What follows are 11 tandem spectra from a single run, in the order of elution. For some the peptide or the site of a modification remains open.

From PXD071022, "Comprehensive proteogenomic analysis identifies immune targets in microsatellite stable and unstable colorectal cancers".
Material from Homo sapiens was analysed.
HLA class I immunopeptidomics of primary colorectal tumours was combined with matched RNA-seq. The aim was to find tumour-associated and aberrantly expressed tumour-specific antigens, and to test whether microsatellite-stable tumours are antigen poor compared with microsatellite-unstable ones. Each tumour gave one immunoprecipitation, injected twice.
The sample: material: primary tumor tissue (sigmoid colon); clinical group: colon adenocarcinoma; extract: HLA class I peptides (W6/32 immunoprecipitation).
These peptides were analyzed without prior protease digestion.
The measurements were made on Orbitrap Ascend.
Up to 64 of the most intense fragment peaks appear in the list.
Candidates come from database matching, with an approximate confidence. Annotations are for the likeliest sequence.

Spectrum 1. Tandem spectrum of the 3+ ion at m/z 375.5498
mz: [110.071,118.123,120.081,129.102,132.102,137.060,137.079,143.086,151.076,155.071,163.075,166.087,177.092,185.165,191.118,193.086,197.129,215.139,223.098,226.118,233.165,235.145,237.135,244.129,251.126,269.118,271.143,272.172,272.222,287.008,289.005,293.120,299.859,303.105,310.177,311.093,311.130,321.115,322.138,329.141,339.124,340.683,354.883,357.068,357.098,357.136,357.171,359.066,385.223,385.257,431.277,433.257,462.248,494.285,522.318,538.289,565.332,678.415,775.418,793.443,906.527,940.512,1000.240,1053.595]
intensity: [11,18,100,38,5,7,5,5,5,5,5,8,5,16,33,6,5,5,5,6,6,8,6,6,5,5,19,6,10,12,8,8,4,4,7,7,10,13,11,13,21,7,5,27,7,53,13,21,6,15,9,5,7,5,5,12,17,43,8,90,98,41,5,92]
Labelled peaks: none made
Sequences that fit: no reliable match

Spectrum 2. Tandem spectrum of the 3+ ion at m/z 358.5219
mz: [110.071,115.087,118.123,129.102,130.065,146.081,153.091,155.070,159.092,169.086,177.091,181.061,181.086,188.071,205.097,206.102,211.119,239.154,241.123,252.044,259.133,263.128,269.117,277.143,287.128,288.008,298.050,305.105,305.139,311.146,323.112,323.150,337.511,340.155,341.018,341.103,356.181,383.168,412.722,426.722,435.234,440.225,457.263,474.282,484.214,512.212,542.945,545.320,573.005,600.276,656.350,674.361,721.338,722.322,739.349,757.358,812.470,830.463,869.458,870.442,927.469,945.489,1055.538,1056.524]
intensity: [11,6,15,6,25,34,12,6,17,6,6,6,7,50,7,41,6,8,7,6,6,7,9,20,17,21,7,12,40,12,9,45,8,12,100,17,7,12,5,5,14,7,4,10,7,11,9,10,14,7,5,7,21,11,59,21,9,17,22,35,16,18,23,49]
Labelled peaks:
  205.097 y1
  474.282 y3
  545.320 y4
  674.361 y5
  830.463 y6
  945.489 y7
  600.276 b5
  869.458 b7
  435.234 b7 2+
  656.350 y5-H2O
  383.168 b3-NH3
  512.212 b4-NH3
  739.349 b6-NH3
  426.722 b7-NH3 2+
  159.092 imm. W
Sequences that fit:
1) QDREARLW: high
Bond coverage: 6 of 7 | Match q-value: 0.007

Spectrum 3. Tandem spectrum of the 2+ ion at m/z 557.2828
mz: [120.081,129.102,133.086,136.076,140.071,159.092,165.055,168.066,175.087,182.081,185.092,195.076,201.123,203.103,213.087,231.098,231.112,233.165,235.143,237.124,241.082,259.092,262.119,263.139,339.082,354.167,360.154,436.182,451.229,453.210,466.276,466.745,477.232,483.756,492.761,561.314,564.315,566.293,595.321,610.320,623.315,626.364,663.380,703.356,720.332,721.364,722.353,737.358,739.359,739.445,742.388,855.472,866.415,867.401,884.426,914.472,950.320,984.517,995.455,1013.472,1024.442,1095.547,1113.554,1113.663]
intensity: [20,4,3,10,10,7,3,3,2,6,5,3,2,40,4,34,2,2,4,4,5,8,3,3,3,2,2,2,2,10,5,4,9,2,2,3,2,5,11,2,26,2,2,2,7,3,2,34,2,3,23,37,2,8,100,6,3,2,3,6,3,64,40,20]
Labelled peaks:
  182.081 y1
  466.276 y3
  595.321 y4
  742.388 y5
  855.472 y6
  984.517 y7
  492.761 y7 2+
  259.092 b2
  466.745 b7 2+
  483.756 y7-H2O 2+
  241.082 b2-H2O
  354.167 b3-H2O
  914.472 b7-H2O
  231.098 a2
  1113.554 precursor
  561.314 FERK internal
  120.081 imm. F
  136.076 imm. Y
Sequences that fit:
1) EELFERKY: high
Bond coverage: 6 of 7 | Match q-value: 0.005
Further peaks fit a co-eluting peptide: TEFNGIRDY, charge 2, m/z 557.76; its peaks: y3 453.210, y4 566.293, y5 623.315, y6 737.358, y7 884.426, y8 1013.472

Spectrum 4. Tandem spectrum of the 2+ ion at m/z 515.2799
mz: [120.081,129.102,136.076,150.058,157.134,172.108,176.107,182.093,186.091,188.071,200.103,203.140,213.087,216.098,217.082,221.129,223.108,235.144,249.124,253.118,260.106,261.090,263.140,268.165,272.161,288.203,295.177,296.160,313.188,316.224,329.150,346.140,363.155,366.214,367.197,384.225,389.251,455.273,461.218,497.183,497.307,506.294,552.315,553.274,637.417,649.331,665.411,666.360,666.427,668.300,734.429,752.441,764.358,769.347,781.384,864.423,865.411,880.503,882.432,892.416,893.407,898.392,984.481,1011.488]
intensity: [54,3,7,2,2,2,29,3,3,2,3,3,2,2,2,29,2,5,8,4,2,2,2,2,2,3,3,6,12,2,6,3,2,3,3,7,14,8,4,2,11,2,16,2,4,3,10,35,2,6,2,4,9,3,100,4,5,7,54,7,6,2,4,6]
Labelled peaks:
  150.058 y1
  455.273 b4
  665.411 b6
  752.441 b7
  880.503 b8
  260.106 y2-H2O
  261.090 y2-NH3
  734.429 b7-H2O
  637.417 a6
Sequences that fit:
1) RLNAPLSQM: fairly high
Bond coverage: 4 of 8 | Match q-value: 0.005

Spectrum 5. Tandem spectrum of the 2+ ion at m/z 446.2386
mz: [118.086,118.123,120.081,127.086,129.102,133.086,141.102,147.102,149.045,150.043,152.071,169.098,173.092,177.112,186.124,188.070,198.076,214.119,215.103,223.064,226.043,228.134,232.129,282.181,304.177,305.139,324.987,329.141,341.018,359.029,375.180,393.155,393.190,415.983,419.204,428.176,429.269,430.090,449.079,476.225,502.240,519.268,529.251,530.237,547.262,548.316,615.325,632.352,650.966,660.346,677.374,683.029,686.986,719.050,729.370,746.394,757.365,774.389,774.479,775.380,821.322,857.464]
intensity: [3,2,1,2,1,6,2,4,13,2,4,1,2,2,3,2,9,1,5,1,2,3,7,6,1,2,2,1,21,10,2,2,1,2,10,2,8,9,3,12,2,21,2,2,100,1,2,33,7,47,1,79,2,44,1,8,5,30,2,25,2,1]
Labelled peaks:
  118.086 y1
  232.129 y2
  304.177 b2
  419.204 b3
  476.225 b4
  547.262 b5
  660.346 b6
  774.389 b7
  214.119 y2-H2O
  215.103 y2-NH3
  529.251 b5-H2O
  530.237 b5-NH3
  757.365 b7-NH3
  519.268 a5
  632.352 a6
  746.394 a7
  120.081 imm. F
Sequences that fit:
1) RFDGALNV: fairly high
Bond coverage: 6 of 7 | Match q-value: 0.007

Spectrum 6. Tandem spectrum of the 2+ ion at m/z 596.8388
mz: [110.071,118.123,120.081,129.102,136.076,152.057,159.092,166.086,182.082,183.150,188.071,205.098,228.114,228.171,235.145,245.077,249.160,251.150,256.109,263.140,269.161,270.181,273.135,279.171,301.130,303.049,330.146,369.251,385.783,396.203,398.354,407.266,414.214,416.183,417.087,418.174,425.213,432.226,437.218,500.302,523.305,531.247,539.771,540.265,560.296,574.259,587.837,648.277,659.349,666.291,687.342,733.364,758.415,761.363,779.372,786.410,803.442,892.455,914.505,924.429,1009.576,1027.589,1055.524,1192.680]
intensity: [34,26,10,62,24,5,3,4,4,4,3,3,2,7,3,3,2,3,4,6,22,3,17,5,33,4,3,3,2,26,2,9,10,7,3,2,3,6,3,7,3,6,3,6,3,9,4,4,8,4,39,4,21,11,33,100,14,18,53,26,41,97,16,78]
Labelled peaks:
  166.086 y1
  279.171 y2
  407.266 y3
  574.259 b5
  687.342 b6
  786.410 b7
  914.505 b8
  1027.589 b9
  1009.576 b9-H2O
  659.349 a6
  758.415 a7
  587.837 precursor-H2O 2+
  120.081 imm. F
Sequences that fit:
1) RESNSIVKIF: fairly high
Bond coverage: 5 of 9 | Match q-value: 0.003
Further peaks fit a co-eluting peptide: HYLPSYYHL, charge 2, m/z 596.79; its peaks: y2 269.161, b2 301.130, b3 414.214, y3 432.226, b6 761.363, y6 779.372, y7 892.455, b7 924.429, y8 1055.524

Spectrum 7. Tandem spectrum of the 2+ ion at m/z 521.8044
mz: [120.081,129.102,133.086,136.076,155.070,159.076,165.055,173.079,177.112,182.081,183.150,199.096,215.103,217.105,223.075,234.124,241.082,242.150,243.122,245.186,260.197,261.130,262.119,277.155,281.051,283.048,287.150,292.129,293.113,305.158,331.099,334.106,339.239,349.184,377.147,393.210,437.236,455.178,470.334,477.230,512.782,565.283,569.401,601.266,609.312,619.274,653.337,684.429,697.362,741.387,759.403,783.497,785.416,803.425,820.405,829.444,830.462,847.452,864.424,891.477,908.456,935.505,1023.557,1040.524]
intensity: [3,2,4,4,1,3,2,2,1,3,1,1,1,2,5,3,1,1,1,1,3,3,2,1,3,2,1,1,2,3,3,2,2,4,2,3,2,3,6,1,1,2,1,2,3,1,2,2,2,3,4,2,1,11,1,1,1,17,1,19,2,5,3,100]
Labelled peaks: none made
Sequences that fit: none found

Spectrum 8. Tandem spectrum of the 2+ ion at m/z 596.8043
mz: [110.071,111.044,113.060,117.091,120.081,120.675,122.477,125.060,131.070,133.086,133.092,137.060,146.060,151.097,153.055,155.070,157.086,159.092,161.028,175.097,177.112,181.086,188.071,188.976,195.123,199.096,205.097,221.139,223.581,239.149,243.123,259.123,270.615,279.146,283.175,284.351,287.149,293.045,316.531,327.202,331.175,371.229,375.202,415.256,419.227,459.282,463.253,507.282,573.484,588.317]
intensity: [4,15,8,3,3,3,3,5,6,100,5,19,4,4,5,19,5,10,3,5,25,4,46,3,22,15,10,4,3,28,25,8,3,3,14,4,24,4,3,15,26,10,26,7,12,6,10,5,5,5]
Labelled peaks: none made
Sequences that fit: no confident match

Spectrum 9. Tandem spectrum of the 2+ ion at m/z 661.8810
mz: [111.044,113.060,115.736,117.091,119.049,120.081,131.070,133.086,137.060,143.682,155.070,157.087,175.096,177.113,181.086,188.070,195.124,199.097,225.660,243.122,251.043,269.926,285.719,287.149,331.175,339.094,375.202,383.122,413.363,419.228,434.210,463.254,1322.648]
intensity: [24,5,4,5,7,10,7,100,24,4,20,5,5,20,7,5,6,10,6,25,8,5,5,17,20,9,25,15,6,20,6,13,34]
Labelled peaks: none made
Sequences that fit: none found

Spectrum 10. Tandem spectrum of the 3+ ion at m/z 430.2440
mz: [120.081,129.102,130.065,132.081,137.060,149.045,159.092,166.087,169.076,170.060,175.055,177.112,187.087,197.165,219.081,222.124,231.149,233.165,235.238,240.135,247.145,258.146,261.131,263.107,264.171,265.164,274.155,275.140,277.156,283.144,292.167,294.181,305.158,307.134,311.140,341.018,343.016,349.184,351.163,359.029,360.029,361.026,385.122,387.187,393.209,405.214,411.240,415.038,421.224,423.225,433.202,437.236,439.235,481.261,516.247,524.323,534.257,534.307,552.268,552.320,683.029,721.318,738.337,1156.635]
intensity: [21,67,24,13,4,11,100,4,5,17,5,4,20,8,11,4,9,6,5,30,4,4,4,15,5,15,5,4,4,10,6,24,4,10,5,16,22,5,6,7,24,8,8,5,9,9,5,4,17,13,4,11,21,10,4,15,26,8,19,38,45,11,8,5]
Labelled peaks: none made
Sequences that fit: unknown

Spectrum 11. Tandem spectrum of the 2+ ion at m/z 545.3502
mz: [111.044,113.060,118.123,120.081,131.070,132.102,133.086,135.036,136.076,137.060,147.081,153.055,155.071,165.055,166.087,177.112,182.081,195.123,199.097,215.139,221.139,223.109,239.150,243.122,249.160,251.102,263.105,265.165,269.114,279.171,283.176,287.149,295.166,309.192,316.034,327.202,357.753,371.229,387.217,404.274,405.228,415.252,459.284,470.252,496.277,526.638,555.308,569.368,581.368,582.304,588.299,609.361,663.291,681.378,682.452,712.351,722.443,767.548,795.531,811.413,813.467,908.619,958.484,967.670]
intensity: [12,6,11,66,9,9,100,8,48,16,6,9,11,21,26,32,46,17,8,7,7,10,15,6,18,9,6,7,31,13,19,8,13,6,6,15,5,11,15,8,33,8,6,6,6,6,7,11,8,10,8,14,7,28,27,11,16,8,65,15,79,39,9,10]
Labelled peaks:
  182.081 y1
  295.166 y2
  569.368 b5
  682.452 b6
  795.531 b7
  908.619 b8
  136.076 imm. Y
Sequences that fit:
1) KVLEVLLLY: medium